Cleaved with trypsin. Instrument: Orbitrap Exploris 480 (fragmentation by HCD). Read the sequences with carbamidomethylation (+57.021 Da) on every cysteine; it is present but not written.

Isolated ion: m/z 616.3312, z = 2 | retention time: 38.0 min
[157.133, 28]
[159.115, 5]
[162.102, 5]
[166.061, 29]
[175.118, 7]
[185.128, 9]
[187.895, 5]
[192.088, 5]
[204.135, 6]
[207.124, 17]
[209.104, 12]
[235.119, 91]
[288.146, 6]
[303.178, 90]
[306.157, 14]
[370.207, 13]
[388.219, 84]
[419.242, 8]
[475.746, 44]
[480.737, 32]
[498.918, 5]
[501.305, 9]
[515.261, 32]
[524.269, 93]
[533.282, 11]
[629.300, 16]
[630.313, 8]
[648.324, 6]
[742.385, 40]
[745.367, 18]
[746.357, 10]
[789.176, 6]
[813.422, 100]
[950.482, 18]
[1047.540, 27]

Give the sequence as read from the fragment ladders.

The precursor is at m/z 616.3312, its charge is 2+, and its neutral mass is 1230.648 Da.

y ladder as read from the C-terminus, with water plus a proton (19.018) as the base:
y1 175.118: +156.100 = R
y2 303.178: +128.060 = Q
y4 515.261: +212.083 = a gap consistent with D + P
y5 629.300: +114.039 = N
y6 742.385: +113.085 = L/I
y7 813.422: +71.037 = A
y8 950.482: +137.060 = H
y9 1047.540: +97.058 = P
Step from the final y ion to the whole peptide (MH+): 184.12 = a gap consistent with A + L/I

Beginning at a proton (1.007), read the b ions from the N-terminus:
b2 185.128: +184.121 = a gap consistent with A + L/I
b4 419.242: +234.114 = a gap consistent with A + Y, or F + S, or H + P

What the steps support is [gap 184.121]PHALN[gap 212.083]QR; they leave the rest open. L = Leu or Ile.

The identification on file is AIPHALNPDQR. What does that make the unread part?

- AI: calculated 184.121, observed 184.121
- PD: calculated 212.080, observed 212.083
The whole peptide comes to 1230.647 Da, against 1230.648 measured.

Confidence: confident
Fragment assignments: 157.133 (a2); 175.118 (y1); 185.128 (b2); 207.124 (int. PH-CO); 209.104 (int. HA); 235.119 (int. PH); 303.178 (y2); 306.157 (int. PHA); 419.242 (b4); 475.746 (y8++); 515.261 (y4); 524.269 (y9++); 533.282 (int. PHALN); 629.300 (y5); 742.385 (y6); 813.422 (y7); 950.482 (y8); 1047.540 (y9)